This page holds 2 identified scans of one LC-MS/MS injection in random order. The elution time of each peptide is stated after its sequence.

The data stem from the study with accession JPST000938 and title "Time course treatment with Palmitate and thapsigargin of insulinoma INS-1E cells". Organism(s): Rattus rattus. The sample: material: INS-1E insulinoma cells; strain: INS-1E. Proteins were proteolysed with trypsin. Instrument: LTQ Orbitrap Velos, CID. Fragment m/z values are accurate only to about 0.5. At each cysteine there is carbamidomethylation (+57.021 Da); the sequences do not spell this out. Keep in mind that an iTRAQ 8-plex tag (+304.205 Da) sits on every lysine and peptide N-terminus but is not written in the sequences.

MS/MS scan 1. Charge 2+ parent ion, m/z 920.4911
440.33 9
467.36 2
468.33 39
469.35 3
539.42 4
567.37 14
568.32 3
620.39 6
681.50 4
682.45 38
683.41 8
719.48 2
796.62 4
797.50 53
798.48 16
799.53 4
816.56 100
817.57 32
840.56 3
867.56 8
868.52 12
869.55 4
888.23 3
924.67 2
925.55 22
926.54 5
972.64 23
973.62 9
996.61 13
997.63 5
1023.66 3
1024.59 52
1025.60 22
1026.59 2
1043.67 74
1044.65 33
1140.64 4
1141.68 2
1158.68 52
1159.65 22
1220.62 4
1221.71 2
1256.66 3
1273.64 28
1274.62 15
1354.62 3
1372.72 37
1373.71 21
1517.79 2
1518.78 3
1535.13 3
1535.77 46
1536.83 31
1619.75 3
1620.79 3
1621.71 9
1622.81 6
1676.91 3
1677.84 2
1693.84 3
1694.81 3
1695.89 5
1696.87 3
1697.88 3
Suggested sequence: YVDDAGVPVSSAISR
Probability correct: 0.99
Peak annotations:
- y6, 620.39
- y7, 719.48
- y8, 816.56
- y10, 972.64
- y11, 1043.67
- y12, 1158.68
- y13, 1273.64
- y14, 1372.72
- b1, 468.33
- b2, 567.37
- b3, 682.45
- b4, 797.50
- b5, 868.52
- b6, 925.55
- b7, 1024.59
- b9, 1220.62
- y12-H2O, 1140.64
- y13-NH3, 1256.66
- a1, 440.33
- a2, 539.42
- a5, 840.56
- a7, 996.61
- b1 M+1, 469.35
- b2 M+1, 568.32
- b3 M+1, 683.41
- y8 M+1, 817.57
- b5 M+1, 869.55
- b6 M+1, 926.54
- y10 M+1, 973.62
- y11 M+1, 1044.65
- y12 M+1, 1159.65
- b9 M+1, 1221.71
- y13 M+1, 1274.62
- y14 M+1, 1373.71
Eluted at 57.9 min

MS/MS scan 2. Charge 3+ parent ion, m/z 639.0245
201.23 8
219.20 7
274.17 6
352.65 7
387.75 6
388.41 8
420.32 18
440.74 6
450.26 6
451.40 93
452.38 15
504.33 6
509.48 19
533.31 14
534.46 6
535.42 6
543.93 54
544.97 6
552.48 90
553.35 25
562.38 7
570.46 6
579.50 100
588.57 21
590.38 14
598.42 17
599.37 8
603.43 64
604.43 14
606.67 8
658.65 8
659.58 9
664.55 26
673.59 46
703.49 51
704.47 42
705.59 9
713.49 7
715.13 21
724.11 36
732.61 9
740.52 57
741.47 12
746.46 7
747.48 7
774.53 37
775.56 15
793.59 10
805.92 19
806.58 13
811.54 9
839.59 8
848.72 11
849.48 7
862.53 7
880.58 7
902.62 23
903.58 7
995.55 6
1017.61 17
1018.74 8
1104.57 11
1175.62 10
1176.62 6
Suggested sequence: DLGLAQDSATSTK
Probability correct: 0.99
Peak annotations:
- y1, 451.40
- y2, 552.48
- y4, 740.52
- y5, 811.54
- b1, 420.32
- b2, 533.31
- b3, 590.38
- b4, 703.49
- b5, 774.53
- b5(2+), 387.75
- b6, 902.62
- b7, 1017.61
- b7(2+), 509.48
- b8, 1104.57
- b9, 1175.62
- b9(2+), 588.57
- y2-NH3, 535.42
- y5-H2O, 793.59
- y6-H2O, 880.58
- y7-H2O, 995.55
- b8-H2O(2+), 543.93
- b9-H2O(2+), 579.50
- b11-H2O(2+), 673.59
- b12-H2O(2+), 724.11
- y1 M+1, 452.38
- y2 M+1, 553.35
- y4 M+1, 741.47
- b5 M+1, 775.56
- b6 M+1, 903.58
- b7 M+1, 1018.74
- b9 M+1, 1176.62
Eluted at 46.8 min